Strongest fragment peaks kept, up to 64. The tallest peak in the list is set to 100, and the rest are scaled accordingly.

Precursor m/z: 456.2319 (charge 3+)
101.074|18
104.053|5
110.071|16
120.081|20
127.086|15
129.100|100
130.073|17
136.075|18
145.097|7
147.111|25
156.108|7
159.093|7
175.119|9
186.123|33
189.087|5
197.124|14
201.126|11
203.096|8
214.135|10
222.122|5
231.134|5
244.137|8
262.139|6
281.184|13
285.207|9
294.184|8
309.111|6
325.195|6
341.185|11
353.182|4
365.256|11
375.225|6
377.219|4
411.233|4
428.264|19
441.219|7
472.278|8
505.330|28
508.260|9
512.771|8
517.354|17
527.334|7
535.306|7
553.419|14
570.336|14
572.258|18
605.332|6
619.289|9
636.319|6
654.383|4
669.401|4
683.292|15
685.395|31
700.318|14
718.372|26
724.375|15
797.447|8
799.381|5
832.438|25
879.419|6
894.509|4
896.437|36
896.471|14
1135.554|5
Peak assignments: 104.05 [immonium M], 120.08 [immonium F], 147.11 [y1], 186.12 [a2], 294.18 [y2], 377.22 [y3-CH4SO], 441.22 [y3], 508.26 [y4-CH4SO], 512.77 [y8²⁺], 572.26 [y4], 636.32 [y5-CH4SO], 683.29 [y5-NH3], 700.32 [y5], 799.38 [y6], 832.44 [y7-CH4SO], 879.42 [y7-NH3], 896.44 [y7], 1135.55 [y9-H2O]
Potential peptides:
#1 NVEKPVQMM[Oxidation]FK [probable, 95%]
Modifications: oxidation on M9
Monoisotopic mass: 1365.6785 Da
Bonds covered: 8 of 10
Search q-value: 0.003
Measured neutral mass: 1365.674 Da
Residues whose order the peaks leave open: N1-E3

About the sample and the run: The enzyme used for digestion was trypsin.